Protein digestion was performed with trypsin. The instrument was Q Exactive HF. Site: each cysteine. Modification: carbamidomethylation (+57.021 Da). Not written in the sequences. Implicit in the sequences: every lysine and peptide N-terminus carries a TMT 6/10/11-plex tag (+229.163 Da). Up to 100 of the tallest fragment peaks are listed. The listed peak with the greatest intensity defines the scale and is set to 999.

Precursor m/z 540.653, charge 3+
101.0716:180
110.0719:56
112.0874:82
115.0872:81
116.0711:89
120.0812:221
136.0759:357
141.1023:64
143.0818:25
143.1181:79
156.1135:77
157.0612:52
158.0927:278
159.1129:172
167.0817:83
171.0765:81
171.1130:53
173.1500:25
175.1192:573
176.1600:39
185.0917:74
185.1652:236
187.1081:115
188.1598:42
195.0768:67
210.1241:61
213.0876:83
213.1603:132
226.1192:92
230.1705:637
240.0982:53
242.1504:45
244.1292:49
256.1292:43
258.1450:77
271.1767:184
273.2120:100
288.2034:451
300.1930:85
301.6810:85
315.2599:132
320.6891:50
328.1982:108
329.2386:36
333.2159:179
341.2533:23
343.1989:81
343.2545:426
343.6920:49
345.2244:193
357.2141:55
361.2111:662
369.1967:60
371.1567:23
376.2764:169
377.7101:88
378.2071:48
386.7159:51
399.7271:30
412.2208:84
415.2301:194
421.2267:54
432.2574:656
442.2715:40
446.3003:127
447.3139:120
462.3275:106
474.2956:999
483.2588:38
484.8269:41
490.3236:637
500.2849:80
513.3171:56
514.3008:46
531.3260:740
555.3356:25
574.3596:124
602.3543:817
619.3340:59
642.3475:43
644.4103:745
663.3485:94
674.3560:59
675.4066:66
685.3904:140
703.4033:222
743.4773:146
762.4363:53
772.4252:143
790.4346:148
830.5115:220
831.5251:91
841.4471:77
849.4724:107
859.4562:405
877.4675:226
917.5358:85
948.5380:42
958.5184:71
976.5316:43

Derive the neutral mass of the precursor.
Using (m/z − 1.00728) × 3, the mass is 1618.937 Da.

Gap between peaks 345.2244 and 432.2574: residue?
The step is 87.0330; serine (S) has residue mass 87.0320 and matches it.

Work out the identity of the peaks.
175.1192: y1
288.2034: y2
345.2244: y3
432.2574: y4
531.3260: y5
644.4103: y6
743.4773: y7
830.5115: y8
917.5358: y9
361.2111: b1
474.2956: b2
602.3543: b3
703.4033: b4
790.4346: b5
877.4675: b6
976.5316: b7
158.0927: y1-17
271.1767: y2-17
328.1982: y3-17
415.2301: y4-17
513.3171: y5-18
514.3008: y5-17
685.3904: b4-18
772.4252: b5-18
859.4562: b6-18
958.5184: b7-18
333.2159: a1
446.3003: a2
574.3596: a3
675.4066: a4
762.4363: a5
849.4724: a6
948.5380: a7
143.1181: int. GL-28
159.1129: int. SV-28
171.1130: int. GL
185.1652: int. VL-28
187.1081: int. SV
213.1603: int. VL
226.1192: int. VSG-18
242.1504: int. LQ
244.1292: int. VSG
258.1450: int. SGL
300.1930: int. SVL
343.1989: int. LQT
357.2141: int. LVSG
101.0716: imm. Q
112.0874: imm. R-17
230.1705: intact tag

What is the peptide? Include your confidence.
#1 MLQTSSVLVSGLR, secure, 99%

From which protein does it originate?
Ubiquitin-like modifier-activating enzyme 1 (Uba1, Q02053), residues 69 to 81.

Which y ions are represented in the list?
y1, y2, y3, y4, y5, y6, y7, y8 and y9.

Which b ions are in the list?
b1, b2, b3, b4, b5, b6 and b7.

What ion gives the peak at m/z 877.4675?
m/z 877.4675 is due to b6, that is, the first 6 residues (MLQTSS), charge 1+.